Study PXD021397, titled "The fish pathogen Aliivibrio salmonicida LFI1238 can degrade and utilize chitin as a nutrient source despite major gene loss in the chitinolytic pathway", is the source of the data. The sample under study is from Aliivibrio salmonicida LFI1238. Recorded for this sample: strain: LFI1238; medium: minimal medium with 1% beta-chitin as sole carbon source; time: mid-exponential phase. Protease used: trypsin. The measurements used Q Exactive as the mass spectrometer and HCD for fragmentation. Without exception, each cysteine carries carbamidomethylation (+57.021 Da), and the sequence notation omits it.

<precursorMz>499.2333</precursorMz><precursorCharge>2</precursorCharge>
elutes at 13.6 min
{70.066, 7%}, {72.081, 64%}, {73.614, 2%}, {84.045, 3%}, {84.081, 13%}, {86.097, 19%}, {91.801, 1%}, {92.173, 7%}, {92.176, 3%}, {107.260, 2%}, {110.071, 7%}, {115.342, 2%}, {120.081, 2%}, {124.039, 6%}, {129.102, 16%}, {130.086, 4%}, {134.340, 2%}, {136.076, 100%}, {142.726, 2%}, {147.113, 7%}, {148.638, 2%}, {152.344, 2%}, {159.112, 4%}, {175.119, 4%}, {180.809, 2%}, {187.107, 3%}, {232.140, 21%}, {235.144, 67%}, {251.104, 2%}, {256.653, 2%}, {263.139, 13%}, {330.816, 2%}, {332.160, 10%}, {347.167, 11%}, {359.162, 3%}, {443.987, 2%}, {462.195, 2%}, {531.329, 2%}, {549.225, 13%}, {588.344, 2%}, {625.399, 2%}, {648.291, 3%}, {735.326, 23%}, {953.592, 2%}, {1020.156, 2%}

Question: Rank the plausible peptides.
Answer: VYSVSDDGR
How sure: 0.99

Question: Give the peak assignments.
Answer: {"72.081": "immonium V", "136.076": "immonium Y", "159.112": "SV-CO internal", "175.119": "y1", "187.107": "SV internal", "232.140": "y2", "235.144": "a2", "251.104": "YS internal", "263.139": "b2", "332.160": "b3-H2O", "347.167": "y3", "359.162": "y7-H2O^2", "462.195": "y4", "549.225": "y5", "648.291": "y6", "735.326": "y7"}